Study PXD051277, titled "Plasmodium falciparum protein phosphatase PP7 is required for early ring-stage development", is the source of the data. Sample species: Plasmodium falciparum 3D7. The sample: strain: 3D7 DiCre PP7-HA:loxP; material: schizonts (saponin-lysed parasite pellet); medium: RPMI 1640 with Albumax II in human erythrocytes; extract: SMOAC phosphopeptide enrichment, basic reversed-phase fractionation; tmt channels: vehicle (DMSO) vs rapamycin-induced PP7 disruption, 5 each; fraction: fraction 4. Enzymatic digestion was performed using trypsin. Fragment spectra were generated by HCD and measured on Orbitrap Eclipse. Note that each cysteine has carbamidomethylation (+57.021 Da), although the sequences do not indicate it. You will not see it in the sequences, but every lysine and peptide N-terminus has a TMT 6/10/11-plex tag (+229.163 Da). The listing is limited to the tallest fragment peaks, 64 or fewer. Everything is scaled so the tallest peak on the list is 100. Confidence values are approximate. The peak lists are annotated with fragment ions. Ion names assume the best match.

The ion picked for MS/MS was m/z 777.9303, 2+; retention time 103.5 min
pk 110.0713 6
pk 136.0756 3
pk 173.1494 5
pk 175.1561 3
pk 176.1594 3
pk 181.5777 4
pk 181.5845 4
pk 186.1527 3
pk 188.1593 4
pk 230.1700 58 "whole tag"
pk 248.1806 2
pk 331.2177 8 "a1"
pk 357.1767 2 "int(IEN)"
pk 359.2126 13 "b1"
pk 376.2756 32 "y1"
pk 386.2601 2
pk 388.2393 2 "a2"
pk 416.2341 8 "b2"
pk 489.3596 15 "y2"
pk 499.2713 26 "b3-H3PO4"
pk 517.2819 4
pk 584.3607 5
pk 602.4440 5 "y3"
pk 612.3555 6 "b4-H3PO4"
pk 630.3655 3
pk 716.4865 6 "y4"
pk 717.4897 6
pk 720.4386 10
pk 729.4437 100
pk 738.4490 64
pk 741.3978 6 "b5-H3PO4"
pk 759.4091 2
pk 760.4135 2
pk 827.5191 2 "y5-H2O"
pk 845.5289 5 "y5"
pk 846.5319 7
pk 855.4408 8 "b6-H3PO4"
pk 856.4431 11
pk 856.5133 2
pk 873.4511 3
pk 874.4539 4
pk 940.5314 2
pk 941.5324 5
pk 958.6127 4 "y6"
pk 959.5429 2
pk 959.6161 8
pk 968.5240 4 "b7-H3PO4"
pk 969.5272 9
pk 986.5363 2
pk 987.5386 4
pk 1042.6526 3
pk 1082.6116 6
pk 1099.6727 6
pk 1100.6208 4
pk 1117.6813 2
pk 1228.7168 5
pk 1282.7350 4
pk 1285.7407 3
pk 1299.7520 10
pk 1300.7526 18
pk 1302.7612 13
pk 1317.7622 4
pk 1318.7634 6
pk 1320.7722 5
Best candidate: EGT[+79.9663]IENILK
Probability correct: 0.99
Elemental formula: C60[13C]8H118N13[15N]2O23P | Precursor mass error: -0.7 ppm | Intensity explained: 36% | Bond coverage: 8 of 8 | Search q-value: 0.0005 | Source protein: WD repeat-containing protein 26, putative (PF3D7_0518600, Q8I3S4) | Location: 769-777